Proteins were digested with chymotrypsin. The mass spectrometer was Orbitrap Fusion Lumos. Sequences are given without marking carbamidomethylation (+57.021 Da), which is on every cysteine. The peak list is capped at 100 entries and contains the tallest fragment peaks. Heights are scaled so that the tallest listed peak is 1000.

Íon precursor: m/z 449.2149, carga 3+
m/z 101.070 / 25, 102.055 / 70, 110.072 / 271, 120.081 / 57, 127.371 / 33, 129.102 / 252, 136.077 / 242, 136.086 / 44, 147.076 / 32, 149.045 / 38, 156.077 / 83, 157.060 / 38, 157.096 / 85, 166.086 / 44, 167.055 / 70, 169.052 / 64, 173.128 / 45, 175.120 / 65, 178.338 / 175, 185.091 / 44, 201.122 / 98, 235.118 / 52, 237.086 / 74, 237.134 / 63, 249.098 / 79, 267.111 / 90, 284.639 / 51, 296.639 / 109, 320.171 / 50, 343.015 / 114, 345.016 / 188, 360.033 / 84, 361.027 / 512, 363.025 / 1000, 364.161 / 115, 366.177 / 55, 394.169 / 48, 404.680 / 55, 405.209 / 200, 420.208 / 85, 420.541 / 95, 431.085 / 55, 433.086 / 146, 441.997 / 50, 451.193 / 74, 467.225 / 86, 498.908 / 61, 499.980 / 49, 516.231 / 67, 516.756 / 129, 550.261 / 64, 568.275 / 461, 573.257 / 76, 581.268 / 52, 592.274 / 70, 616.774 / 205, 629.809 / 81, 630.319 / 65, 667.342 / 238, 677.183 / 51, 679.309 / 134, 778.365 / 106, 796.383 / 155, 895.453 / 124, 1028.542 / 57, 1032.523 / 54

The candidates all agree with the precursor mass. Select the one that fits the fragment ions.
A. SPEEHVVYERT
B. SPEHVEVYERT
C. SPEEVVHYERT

Chosen: B (SPEHVEVYERT). Ion types: b and y; matched: 10 for A, 14 for B and 8 for C.

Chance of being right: 0.90
Identified fragments:
568.275  y4+
110.072  immonium H
136.077  immonium Y
667.342  y5+
405.209  y3+
796.383  y6+
679.309  b6+
516.756  y8++
895.453  y7+
364.161  int. PEH
778.365  b7+
420.541  y10+++ 13C
420.208  y10+++
157.096  a2+
629.809  y10++
451.193  b4+
102.055  y1-H2O+
592.274  int. PEHVE
550.261  b5+
366.177  int. EHV
1032.523  y8+
284.639  y4++
185.091  b2+